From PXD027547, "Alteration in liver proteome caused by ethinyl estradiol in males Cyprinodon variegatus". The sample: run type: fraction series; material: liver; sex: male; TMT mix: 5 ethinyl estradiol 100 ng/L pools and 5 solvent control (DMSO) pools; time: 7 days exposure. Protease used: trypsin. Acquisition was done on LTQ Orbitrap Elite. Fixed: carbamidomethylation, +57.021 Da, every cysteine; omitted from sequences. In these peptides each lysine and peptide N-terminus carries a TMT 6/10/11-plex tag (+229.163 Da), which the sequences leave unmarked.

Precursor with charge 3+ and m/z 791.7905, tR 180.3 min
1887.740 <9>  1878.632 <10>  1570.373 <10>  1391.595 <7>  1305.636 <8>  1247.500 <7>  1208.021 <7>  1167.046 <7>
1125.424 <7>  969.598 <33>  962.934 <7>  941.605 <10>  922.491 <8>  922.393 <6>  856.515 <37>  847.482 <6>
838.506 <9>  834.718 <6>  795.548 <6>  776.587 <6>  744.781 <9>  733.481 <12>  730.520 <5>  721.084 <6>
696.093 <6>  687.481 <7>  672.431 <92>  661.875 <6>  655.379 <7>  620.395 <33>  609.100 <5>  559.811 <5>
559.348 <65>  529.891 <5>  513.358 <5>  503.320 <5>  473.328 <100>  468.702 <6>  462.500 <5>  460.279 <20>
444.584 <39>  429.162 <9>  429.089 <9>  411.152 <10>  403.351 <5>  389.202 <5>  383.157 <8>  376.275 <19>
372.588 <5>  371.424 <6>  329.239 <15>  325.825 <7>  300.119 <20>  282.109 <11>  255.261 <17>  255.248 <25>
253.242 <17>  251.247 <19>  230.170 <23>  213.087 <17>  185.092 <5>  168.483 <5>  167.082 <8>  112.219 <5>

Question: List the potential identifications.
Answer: VMVIPSLPDSEATALFPK
Probability correct: 99%

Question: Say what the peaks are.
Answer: 167.082 internal PS-H2O; 185.092 internal PS; 213.087 internal PD; 230.170 tag ion; 282.109 internal PDS-H2O; 300.119 internal PDS; 329.239 b1; 376.275 y1; 429.162 internal PDSE; 460.279 b2; 473.328 y2; 559.348 b3; 620.395 y3; 672.431 b4; 733.481 y4; 838.506 b6-H2O; 856.515 b6; 941.605 a7; 969.598 b7

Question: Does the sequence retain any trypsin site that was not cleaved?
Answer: There are none.